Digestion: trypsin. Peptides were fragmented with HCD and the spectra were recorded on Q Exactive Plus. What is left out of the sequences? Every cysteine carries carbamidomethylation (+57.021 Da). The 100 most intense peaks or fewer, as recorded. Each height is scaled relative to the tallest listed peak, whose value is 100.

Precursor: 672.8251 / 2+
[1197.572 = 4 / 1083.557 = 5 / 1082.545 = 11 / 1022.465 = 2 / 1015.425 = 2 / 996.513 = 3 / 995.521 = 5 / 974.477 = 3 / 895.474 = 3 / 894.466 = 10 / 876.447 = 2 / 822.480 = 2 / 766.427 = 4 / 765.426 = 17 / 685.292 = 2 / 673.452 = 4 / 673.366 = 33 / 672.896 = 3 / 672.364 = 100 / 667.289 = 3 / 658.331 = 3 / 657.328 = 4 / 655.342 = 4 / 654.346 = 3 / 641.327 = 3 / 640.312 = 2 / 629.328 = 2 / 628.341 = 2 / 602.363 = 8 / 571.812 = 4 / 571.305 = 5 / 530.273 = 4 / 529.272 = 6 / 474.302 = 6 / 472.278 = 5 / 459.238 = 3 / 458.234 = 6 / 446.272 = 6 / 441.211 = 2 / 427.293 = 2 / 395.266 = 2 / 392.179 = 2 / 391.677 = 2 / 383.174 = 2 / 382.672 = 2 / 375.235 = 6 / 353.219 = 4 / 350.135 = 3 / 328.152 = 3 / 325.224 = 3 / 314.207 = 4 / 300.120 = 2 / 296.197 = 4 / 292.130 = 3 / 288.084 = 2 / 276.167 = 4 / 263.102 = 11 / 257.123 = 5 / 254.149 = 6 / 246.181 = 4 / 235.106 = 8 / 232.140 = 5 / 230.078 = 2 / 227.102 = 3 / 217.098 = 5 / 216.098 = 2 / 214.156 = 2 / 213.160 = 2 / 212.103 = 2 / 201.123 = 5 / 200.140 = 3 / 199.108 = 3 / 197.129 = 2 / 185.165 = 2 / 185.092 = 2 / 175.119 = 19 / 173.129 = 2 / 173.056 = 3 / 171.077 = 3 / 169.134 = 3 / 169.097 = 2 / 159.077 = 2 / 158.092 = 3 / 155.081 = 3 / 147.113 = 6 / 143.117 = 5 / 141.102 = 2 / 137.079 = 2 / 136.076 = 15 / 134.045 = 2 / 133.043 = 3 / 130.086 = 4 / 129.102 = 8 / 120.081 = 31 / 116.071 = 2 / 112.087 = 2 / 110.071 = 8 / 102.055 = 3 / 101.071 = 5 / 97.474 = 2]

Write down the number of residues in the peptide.
It contains 11 residues.

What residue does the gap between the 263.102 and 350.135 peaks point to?
The two peaks differ by 87.033; this matches serine (S), residue mass 87.032.

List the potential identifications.
FN(+0.98)STEYQVVTR (0.99)

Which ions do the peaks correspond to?
y(1) = 175.119, y(2) = 276.167, y(3) = 375.235, y(4) = 474.302, y(5) = 602.363, y(6) = 765.426, y(7) = 894.466, y(8) = 995.521, y(9) = 1082.545, y(10) = 1197.572, b(2) = 263.102, b(3) = 350.135, y(1)-NH3 = 158.092, a(2) = 235.106, Imm-Q = 101.071, Imm-E = 102.055, Imm-R-NH3 = 112.087, Imm-F = 120.081, Imm-Y = 136.076, Imm-Y M+1 = 137.079, y(6) M+1 = 766.427, y(7) M+1 = 895.474, y(9) M+1 = 1083.557

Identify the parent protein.
Prolow-density lipoprotein receptor-related protein 1 (Lrp1, Q91ZX7), residues 446 to 456.

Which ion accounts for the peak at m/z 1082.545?
m/z 1082.545 is y(9): the last 9 residues (STEYQVVTR), charge 1+.

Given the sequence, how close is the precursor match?
Expected m/z 672.8251; deviation -0.1 ppm.